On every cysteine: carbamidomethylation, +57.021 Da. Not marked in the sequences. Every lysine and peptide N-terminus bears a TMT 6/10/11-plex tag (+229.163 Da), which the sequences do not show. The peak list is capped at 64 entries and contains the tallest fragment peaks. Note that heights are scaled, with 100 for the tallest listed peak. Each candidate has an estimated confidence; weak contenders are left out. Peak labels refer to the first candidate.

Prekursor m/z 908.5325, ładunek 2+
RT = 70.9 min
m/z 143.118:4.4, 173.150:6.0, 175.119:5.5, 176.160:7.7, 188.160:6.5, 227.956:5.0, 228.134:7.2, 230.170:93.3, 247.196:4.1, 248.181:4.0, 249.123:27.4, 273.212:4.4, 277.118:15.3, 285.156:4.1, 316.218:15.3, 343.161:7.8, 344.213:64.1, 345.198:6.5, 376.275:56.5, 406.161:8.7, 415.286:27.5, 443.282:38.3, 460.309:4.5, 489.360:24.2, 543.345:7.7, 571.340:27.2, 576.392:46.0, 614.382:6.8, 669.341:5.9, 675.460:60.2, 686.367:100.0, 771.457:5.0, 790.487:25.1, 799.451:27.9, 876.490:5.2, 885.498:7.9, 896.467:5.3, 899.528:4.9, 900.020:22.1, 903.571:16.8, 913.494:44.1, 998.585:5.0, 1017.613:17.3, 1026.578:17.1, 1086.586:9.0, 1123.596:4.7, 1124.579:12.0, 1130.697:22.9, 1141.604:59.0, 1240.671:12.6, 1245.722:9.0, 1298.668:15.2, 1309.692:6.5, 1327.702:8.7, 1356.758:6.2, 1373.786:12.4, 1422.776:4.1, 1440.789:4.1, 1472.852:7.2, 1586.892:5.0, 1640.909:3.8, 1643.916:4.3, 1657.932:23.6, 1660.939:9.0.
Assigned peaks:
y1 376.275
y2 489.360
y3 576.392
y4 675.460
y5 790.487
y6 903.571
y7 1017.613
y8 1130.697
y9 1245.722
y10 1373.786
y11 1472.852
b1 344.213
b2 443.282
b3 571.340
b4 686.367
b5 799.451
b6 913.494
b7 1026.578
b8 1141.604
b9 1240.671
b10 1327.702
b11 1440.789
y10-17 1356.758
b4-17 669.341
b6-17 896.467
b8-18 1123.596
b8-17 1124.579
b10-18 1309.692
b11-18 1422.776
a1 316.218
a2 415.286
a3 543.345
a5 771.457
a6 885.498
a7 998.585
precursor-18^2 899.528
precursor-17^2 900.020
internal VQ 228.134
internal VQD 343.161
whole tag 230.170
Leading candidate: NVQDLNLDVSLK
Posterior probability: 0.99
Modified residues: only the fixed ones | Mass error: -0.2 ppm | Cleavages seen: 11 of 11 | Neutral mass: 1815.050 Da | Order not shown by the fragments: none

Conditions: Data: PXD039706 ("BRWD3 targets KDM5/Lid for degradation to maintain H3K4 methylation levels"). The sample under study is from Drosophila melanogaster. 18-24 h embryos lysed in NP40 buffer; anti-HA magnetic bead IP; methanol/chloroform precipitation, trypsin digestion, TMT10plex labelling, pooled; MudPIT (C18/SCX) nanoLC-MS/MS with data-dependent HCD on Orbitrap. Sample details: material: embryos; time: 18-24 h after egg laying; extract: anti-HA immunoprecipitation; mixed conditions: BRWD3-HA IP and Oregon-R control IP, 3 replicates each. Enzyme: trypsin. Fragment spectra were generated by HCD and measured on Orbitrap Fusion.